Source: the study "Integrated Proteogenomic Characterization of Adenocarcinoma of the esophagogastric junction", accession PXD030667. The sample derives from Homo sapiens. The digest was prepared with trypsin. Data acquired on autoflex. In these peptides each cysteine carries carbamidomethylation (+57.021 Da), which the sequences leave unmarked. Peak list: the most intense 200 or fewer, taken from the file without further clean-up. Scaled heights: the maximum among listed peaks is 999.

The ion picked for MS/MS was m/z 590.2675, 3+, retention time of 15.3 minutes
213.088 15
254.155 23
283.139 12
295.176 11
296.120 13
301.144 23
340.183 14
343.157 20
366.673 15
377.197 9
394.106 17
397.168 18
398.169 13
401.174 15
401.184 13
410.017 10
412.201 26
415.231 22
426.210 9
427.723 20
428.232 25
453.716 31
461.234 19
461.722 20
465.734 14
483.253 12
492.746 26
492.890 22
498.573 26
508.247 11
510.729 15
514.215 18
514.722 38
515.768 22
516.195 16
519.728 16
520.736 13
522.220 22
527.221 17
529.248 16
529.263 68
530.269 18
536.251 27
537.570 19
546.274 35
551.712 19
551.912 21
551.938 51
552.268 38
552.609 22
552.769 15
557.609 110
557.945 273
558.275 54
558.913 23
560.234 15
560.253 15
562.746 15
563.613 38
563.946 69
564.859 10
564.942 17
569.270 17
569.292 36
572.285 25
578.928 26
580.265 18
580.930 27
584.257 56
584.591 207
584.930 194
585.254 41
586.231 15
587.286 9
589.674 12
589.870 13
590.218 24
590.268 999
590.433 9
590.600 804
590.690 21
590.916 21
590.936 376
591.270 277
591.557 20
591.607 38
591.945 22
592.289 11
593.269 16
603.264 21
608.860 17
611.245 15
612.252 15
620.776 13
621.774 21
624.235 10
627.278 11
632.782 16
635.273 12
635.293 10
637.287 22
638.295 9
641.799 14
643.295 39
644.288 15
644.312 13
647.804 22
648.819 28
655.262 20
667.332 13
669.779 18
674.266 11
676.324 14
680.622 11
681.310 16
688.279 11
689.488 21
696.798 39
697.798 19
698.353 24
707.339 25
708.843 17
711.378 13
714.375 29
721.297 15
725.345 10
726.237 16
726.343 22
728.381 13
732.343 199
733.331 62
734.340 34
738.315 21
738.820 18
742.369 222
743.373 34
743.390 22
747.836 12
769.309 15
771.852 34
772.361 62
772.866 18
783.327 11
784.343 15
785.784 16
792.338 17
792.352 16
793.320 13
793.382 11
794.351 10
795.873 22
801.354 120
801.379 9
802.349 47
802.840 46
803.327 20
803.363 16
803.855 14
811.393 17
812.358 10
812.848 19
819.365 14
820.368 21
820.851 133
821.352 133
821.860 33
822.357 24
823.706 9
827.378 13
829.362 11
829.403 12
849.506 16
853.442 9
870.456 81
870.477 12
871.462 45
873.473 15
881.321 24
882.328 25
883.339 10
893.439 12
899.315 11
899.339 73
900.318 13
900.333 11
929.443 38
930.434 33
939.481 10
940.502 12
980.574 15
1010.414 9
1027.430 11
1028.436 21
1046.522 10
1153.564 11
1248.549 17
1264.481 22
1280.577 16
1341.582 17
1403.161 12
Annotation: 283.139: b3-H2O; 301.144: b3; 343.157: internal IDN; 366.673: y6(2+); 377.197: y3; 401.184: y7-H3PO4(2+); 510.729: b9-NH3(2+); 514.215: y8(2+); 529.263: b5; 530.269: b5+i; 557.609: prec-H3PO4(3+); 584.257: prec-H2O(3+); 584.591: prec-NH3(3+); 584.930: prec-NH3(3+)+i; 586.231: internal PEETE; 590.268: prec(3+); 590.600: prec(3+)+i; 590.936: prec(3+)+2i; 591.270: prec(3+)+3i; 620.776: y10(2+); 635.293: y5; 643.295: b6; 647.804: b12-H3PO4(2+); 669.779: y11-NH3(2+); 688.279: b12-NH3(2+); 696.798: b12(2+); 698.353: b13-H3PO4(2+); 714.375: a7; 725.345: b7-NH3; 732.343: y6; 738.315: b13-H2O(2+); 738.820: b13-H2O(2+)+i; 742.369: b7; 743.373: b7+i; 771.852: y14-H3PO4(2+); 783.327: y13-H2O(2+); 792.352: y13(2+); 801.354: y7-H3PO4; 802.840: b14-H2O(2+); 803.327: b14-NH3(2+); 820.851: y14(2+); 821.352: y14(2+)+i; 821.860: y14(2+)+2i; 822.357: y14(2+)+3i; 853.442: b8-NH3; 870.456: b8; 871.462: b8+i; 881.321: y7-H2O; 882.328: y7-NH3; 883.339: y7-NH3+i; 899.339: y7; 929.443: y8-H3PO4; 939.481: b9-H3PO4; 1010.414: y8-NH3; 1027.430: y8
Top hit: KGDIDNVKS[+79.9663]PEETEK
Certainty: firm
Elemental formula: C70H118N19O32P
Calculated monoisotopic mass: 1767.7928 Da
Mass error: -6.8 ppm
Matched intensity: 61%
Organism: Homo sapiens